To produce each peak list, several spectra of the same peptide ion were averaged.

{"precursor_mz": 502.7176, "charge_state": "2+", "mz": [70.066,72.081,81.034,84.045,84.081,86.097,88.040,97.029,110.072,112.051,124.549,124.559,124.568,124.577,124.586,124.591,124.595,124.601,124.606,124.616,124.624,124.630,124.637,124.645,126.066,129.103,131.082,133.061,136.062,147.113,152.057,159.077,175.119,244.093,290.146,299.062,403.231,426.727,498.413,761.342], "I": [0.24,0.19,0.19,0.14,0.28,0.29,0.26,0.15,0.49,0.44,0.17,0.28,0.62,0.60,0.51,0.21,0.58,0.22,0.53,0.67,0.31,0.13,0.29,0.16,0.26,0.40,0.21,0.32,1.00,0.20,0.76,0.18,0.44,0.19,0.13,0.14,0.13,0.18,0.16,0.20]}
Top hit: DQNEDIDR
Conf.: 90%
Alternative assignments: nothing close
Mods: none
Elemental formula: C38H61N13O19
Monoisotopic mass: 1003.4207 Da
Matched intensity: 14%
Cleavages seen: 4 of 7
Protein match: Recombination-associated protein RdgC (rdgC, P36767)
Position in protein: 261-268
Residues whose order the peaks leave open: D1-Q2, N3-D5
Fragment annotation:
- 84.05: Imm-E-H2O
- 86.10: Imm-L/I
- 88.04: a1+
- 175.12: y1+
- 244.09: b2+
- 290.15: y2+
- 403.23: y3+
- 761.34: y6+

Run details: The sample originates from Escherichia coli. The fragmentation method was HCD.